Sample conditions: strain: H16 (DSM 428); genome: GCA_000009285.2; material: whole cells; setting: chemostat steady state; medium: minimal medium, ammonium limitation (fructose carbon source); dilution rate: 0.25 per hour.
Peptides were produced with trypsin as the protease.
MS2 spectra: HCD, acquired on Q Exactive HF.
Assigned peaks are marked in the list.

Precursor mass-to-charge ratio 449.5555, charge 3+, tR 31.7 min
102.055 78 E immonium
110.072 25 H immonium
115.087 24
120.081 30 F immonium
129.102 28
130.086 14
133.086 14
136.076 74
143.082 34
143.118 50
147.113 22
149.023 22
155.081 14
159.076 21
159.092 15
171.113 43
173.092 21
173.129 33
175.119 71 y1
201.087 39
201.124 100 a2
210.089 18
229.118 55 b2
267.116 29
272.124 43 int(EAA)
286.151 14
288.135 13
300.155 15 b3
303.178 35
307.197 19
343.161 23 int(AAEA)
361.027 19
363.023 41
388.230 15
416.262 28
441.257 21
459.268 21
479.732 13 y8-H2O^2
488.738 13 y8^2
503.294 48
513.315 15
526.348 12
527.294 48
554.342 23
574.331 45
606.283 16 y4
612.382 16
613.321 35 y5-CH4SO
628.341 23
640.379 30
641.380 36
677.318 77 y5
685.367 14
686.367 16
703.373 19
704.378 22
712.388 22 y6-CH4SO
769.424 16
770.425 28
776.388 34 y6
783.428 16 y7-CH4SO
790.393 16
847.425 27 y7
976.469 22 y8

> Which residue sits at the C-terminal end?
Arginine [R].

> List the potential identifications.
  VEAAEAVAM[+15.9949]FHR [high]

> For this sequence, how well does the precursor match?
Calc. m/z 449.5556, error -0.1 ppm.